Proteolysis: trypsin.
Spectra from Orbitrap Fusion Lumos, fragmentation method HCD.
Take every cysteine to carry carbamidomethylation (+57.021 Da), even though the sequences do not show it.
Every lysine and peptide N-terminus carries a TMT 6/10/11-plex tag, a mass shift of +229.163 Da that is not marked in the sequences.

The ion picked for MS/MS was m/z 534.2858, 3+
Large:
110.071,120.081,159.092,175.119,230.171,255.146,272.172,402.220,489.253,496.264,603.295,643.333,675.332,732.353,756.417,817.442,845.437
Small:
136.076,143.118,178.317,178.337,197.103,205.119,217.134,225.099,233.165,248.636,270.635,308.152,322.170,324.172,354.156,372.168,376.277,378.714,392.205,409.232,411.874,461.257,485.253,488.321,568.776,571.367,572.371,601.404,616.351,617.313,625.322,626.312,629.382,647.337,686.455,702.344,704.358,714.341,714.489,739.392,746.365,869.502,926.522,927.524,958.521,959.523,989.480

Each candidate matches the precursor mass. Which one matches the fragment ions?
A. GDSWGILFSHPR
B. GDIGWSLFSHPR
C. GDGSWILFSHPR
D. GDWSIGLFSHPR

A, peptide GDSWGILFSHPR. The b and y ions that match come to 18 for A, 13 for B, 15 for C and 15 for D.

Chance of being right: 0.99
Peak assignments: 110.071 (immonium H); 120.081 (immonium F); 159.092 (immonium W); 175.119 (y1); 197.103 (internal SH-CO); 205.119 (y3++); 225.099 (internal SH); 230.171 (tag ion); 248.636 (y4++); 255.146 (y2-NH3); 272.172 (y2); 322.170 (y5++); 354.156 (internal FSH-H2O); 372.168 (internal FSH); 378.714 (y6++); 392.205 (y3-NH3); 402.220 (b2); 409.232 (y3); 461.257 (a3); 485.253 (internal LFSH); 489.253 (b3); 496.264 (y4); 625.322 (y5-H2O); 626.312 (y5-NH3); 643.333 (y5); 647.337 (a4); 675.332 (b4); 704.358 (a5); 714.341 (b5-H2O); 732.353 (b5); 739.392 (y6-NH3); 756.417 (y6); 817.442 (a6); 845.437 (b6); 869.502 (y7); 926.522 (y8); 927.524 (y8 M+1); 958.521 (b7); 959.523 (b7 M+1)